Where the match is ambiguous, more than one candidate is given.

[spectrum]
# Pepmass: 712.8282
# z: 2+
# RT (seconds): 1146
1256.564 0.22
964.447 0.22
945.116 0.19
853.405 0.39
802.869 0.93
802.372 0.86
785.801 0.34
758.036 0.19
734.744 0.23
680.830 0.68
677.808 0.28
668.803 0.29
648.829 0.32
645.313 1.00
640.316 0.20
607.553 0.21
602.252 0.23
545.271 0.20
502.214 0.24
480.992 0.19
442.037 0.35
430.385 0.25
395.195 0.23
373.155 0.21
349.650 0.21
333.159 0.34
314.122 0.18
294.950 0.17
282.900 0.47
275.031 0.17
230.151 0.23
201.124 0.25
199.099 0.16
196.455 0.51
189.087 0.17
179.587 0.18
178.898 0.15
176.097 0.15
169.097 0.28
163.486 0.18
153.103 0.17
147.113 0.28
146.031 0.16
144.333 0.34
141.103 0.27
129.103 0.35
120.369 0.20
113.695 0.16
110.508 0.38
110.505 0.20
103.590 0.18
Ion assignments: 147.113 is y1; 395.195 is y3; 853.405 is y7; 1256.564 is y10; 169.097 is b2; 129.103 is y1-H2O; 230.151 is y2-CH4SO; 964.447 is y8-NH3; 668.803 is y11-NH3²⁺; 141.103 is a2; 680.830 is p-CH4SO²⁺
Shortlist:
1. APM(ox)QQTTQQTM(ox)K (confidence 90%)
Share of listed intensity explained: 23%
Bond coverage: 4 of 11
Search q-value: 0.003
Protein: Plectin b (LOC115567390, A0A671WN31)
Protein positions: 564-575
Taxon: Sparus aurata
Measured neutral mass: 1423.642 Da

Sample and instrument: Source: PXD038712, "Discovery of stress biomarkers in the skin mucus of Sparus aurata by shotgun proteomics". This one is from Sparus aurata. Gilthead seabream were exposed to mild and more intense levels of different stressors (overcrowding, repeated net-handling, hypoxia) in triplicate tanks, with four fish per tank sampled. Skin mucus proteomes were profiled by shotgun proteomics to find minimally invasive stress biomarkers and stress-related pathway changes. Sample conditions: material: skin mucus; treatment: hypoxia. Protease used: trypsin. Tandem mass spectra were obtained on Q Exactive.